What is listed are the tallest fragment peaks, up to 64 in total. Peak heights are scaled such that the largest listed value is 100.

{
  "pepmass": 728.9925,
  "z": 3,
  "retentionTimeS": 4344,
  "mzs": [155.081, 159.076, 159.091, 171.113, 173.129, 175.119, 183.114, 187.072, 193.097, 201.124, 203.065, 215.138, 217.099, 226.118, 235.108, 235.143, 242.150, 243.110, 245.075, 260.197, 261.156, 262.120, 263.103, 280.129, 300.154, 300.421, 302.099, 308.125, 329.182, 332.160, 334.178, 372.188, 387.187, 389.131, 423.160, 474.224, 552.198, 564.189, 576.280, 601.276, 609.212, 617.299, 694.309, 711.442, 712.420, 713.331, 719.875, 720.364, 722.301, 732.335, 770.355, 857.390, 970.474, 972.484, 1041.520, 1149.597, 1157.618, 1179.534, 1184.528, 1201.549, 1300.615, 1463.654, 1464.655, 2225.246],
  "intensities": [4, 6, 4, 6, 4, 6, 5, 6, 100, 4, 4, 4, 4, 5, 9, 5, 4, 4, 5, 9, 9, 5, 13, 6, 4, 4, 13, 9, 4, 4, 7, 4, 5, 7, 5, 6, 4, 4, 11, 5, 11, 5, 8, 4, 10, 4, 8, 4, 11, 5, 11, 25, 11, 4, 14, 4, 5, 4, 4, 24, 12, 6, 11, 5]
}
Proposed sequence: (cam)-YSDEGIYVC(cam)AISGHWENK
Probability: 70%
Measured neutral mass: 2183.956 Da
Peak labels:
159.076  int EG-28
159.091  immonium W
171.113  int GI
173.129  int IS-28
183.114  int IS-18
187.072  int EG
193.097  a1
201.124  int IS
203.065  int SD
245.075  int DE
261.156  y2
280.129  a2
300.154  int EGI
302.099  int DEG
308.125  b2
329.182  int AISG
334.178  int GIY
372.188  y3-18
389.131  int SDEG
552.198  b4
576.280  y4
601.276  y10(2+)
609.212  b5
694.309  a6
713.331  y5
722.301  b6
732.335  y12(2+)
770.355  y6
857.390  y7
970.474  y8
1041.520  y9
1184.528  y10-17
1201.549  y10
1300.615  y11
1463.654  y12
1464.655  y12 isotope

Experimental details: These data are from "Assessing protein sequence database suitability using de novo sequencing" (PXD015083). Protein cleavage by trypsin. Note that fragmentation was by HCD.